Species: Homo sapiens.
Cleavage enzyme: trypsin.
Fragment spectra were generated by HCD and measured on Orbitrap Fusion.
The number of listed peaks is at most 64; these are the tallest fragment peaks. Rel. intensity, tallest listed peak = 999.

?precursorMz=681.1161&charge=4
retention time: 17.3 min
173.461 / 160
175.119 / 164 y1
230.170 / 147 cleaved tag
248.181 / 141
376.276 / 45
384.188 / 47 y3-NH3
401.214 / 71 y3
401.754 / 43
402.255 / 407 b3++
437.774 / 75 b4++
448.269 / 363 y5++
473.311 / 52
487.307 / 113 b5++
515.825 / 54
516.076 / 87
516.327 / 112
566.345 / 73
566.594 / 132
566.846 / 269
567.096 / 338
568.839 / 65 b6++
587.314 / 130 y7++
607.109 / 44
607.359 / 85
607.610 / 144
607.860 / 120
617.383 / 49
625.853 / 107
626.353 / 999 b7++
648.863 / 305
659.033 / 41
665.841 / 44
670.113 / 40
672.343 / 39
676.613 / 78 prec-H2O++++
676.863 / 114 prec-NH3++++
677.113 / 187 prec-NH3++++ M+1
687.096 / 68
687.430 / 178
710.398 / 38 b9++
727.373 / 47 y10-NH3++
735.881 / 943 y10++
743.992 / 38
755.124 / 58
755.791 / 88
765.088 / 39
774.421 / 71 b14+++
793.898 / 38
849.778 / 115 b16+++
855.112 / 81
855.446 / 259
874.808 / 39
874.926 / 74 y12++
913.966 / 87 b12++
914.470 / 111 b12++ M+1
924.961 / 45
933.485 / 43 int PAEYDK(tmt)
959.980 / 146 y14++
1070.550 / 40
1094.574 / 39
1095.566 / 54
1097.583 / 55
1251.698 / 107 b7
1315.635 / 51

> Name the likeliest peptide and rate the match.
1) (tmt)-K(tmt)TDAVYDPAEYDK(tmt)HPER (secure, 99%)

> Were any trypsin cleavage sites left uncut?
The count is 2, after K1 and K13.